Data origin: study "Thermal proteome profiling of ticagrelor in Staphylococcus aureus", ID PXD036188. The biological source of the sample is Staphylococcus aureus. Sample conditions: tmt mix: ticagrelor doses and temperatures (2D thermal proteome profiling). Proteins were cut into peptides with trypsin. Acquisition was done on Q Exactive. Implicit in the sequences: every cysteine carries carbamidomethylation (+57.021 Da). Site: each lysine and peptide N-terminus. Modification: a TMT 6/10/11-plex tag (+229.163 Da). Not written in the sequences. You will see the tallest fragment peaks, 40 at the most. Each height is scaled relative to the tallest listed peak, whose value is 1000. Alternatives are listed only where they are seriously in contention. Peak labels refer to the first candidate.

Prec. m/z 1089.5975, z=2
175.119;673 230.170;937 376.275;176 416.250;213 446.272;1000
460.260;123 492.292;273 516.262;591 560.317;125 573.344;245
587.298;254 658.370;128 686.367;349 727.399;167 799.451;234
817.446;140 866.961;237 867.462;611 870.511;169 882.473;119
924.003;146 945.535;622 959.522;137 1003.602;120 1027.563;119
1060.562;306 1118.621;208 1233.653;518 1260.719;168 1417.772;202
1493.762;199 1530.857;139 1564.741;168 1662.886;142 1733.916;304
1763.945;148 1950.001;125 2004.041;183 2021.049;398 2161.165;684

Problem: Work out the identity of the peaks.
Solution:
* 446.272 = y4
* 230.170 = tag ion
* 175.119 = y1
* 945.535 = y9
* 1233.653 = b6
* 1060.562 = y10
* 866.961 = b11++
* 416.250 = b1
* 1118.621 = b5
* 1417.772 = b8
* 1530.857 = b9
* 1003.602 = b4

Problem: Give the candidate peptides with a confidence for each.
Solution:
1. WTKEDDAILSDLASR [99%]

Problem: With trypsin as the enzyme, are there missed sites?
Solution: The count is 1, after K3.

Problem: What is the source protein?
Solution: HD domain-containing protein (CV021_13695, A0A7Z1SAF9), residues 299 to 313 (not unique: other genes encoding it, 10).

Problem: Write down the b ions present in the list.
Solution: b1, b4, b5, b6, b8, b9 and b11.